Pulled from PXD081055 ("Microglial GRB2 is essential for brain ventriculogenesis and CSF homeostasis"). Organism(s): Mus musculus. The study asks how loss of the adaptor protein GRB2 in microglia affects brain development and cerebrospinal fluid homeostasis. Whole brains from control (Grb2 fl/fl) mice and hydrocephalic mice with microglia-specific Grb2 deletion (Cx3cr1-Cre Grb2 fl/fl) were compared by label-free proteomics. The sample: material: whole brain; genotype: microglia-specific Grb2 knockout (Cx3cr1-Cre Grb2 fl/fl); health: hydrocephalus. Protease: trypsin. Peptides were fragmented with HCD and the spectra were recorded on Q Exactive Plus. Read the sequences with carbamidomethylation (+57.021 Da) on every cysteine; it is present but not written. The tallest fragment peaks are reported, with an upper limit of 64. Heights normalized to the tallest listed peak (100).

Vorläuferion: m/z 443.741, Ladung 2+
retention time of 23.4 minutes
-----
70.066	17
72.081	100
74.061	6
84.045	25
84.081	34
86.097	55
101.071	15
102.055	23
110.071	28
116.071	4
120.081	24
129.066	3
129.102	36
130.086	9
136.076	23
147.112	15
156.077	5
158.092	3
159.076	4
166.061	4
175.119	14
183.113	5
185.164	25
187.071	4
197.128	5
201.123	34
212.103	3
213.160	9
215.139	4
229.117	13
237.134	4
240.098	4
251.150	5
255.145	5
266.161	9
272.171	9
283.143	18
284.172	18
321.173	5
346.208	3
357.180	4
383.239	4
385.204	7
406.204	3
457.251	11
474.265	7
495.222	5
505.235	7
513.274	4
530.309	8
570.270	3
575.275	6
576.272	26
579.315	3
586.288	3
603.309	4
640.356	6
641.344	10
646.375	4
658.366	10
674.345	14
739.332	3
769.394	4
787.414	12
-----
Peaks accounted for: 147.112 y(1) +K | 284.172 y(2) +H | 383.239 y(3) +V | 530.309 y(4) +F | 658.366 y(5) +Q | 787.414 y(6) +E | 229.117 b(2) +VE | 357.180 b(3) +Q | 603.309 b(5) +FV | 129.102 y(1)-H2O | 130.086 y(1)-NH3 | 266.161 y(2)-H2O | 513.274 y(4)-NH3 | 641.344 y(5)-NH3 | 321.173 y(5)-NH3²⁺ | 769.394 y(6)-H2O | 385.204 y(6)-H2O²⁺ | 586.288 b(5)-NH3 | 201.123 a(2) | 72.081 imm(V) | 84.045 imm(E-H2O) | 84.081 imm(K-NH3) | 101.071 imm(Q) | 102.055 imm(E) | 110.071 imm(H) | 120.081 imm(F)
Match: VEQFVHK - 99%
Chemical formula: C41H63N11O11
Calculated mass: 885.4709 Da
Share of listed intensity explained: 58%
Cleavages seen: 6 of 6
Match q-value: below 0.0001
Organism: Mus musculus
Neutral mass: 885.467 Da
Order taken from the database: none